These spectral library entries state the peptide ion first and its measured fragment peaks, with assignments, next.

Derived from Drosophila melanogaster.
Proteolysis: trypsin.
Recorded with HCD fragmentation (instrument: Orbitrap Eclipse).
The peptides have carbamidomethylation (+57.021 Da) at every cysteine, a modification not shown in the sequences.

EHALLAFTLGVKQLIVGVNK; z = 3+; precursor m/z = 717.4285
166.061	7	?
185.128	10	int AL
199.180	8	int LL-CO
209.103	7	int HA
221.103	38	?
226.118	18	b4^2+
227.175	8	int LL
239.114	12	a2
244.129	17	y2-NH3
249.098	86	b2-H2O
250.082	13	?
261.156	56	y2
267.109	100	b2
298.213	16	int ALL
320.135	50	b3-H2O
338.145	63	b3
360.225	7	y3
369.249	8	int ALLA
405.224	18	?
417.245	47	y4
433.219	35	b4-H2O
451.229	27	b4
499.820	11	y9^2+
516.313	39	y5
546.303	21	b5-H2O
564.313	18	b5
582.396	9	?
617.341	13	b6-H2O
629.396	20	y6
634.407	10	y12^2+
635.350	18	b6
639.418	13	?
674.412	11	y19^3+
674.746	15	y19^3+ 13C
684.930	12	y13^2+
704.896	7	b13^2+
705.748	9	?
711.422	21	precursor-H2O^3+
738.485	10	?
742.479	18	y7
758.463	17	y14^2+
761.440	9	b14^2+
782.417	17	b7
793.981	40	y15^2+
847.445	11	?
850.523	39	y16^2+
853.518	12	y8-NH3
865.452	13	b8-H2O
870.536	27	y8
883.461	13	b8
894.570	8	?
907.064	26	y17^2+
907.566	39	y17^2+ 13C
942.583	58	y18^2+
998.630	35	y9
1035.555	9	b10-H2O
1053.564	12	b10
1097.697	10	y10
1152.633	12	b11
1154.719	42	y11
1255.769	8	?
1267.802	14	y12
1368.849	18	y13
1515.917	8	y14
Confidence: 99%

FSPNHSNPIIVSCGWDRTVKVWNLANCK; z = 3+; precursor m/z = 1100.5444
159.092	15	immonium W
173.128	16	int TV-CO
183.113	14	int TV-H2O
200.139	11	int NL-CO
201.123	11	int TV
207.113	9	a2
212.103	16	int PN
225.098	9	int HS
228.134	10	int NL
240.134	17	?
242.150	13	?
258.145	9	?
270.145	10	?
298.140	10	?
299.172	18	int NLA
307.144	38	y2
349.161	17	int PNH
404.160	13	y3-NH3
421.186	40	y3
436.194	17	int SPNH
492.224	37	y4
533.211	11	?
550.237	17	int PNHSN
555.268	19	a5
583.262	21	b5
605.308	24	y5
652.284	10	b6-H2O
670.295	14	b6
719.350	25	y6
744.909	13	y12^2+
766.326	16	b7-H2O
767.318	11	?
784.337	24	b7
905.428	31	y7
952.479	26	?
994.473	12	b9
1004.495	18	y8
1011.165	14	?
1016.838	25	?
1022.509	22	y26^3+
1022.844	62	y26^3+ 13C
1046.182	11	?
1047.502	14	y17^2+
1051.854	17	?
1089.198	23	?
1094.873	38	precursor-NH3^3+
1097.036	16	y18^2+
1097.539	25	y18^2+ 13C
1132.590	10	y9
1153.577	11	y19^2+
1154.080	17	y19^2+ 13C
1189.595	13	b11-NH3
1206.620	9	b11
1250.136	14	y21-NH3^2+
1258.646	47	y21^2+
1259.149	100	y21^2+ 13C
1307.643	9	?
1315.668	21	y22^2+
1316.170	42	y22^2+ 13C
1350.669	11	y23-NH3^2+
1359.182	25	y23^2+
1359.686	65	y23^2+ 13C
1428.211	19	?
1488.808	9	y12
Confidence: 99%